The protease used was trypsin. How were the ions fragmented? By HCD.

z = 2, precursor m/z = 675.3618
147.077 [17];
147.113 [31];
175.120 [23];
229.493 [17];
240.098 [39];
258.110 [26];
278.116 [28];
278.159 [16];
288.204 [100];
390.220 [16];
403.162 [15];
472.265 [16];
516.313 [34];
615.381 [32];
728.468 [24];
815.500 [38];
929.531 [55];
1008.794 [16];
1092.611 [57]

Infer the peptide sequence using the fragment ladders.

Charge 2+ and m/z 675.3618 put the neutral mass of the precursor at 1348.709 Da.

The y series is read from the C-terminus and starts from water plus a proton (19.018):
y1 175.120: +156.102 = R
y2 288.204: +113.084 = L/I
y4 516.313: +228.109 = a gap consistent with D + L/I, or E + V, or M + P
y5 615.381: +99.068 = V
y6 728.468: +113.087 = L/I
y7 815.500: +87.032 = S
y8 929.531: +114.031 = N
y9 1092.611: +163.080 = Y
The last y ion falls 257.11 short of MH+, which corresponds to a gap consistent with A + W, or E + Q

Sequence with mass gaps: [257.11 Da]YNSLV[228.109 Da]LR. Mass does not tell L from I, so L stands for either.

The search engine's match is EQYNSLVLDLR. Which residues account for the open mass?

Gap 257.11 -> EQ (257.101)
Gap 228.109 -> LD (228.111)
Whole peptide: calculated 1348.699 Da, measured 1348.709.

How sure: near certain, 99%
Peak assignments:
175.120,y_1
240.098,b_2-H2O
258.110,b_2
278.116,YN internal
288.204,y_2
403.162,b_3-H2O
516.313,y_4
615.381,y_5
728.468,y_6
815.500,y_7
929.531,y_8
1092.611,y_9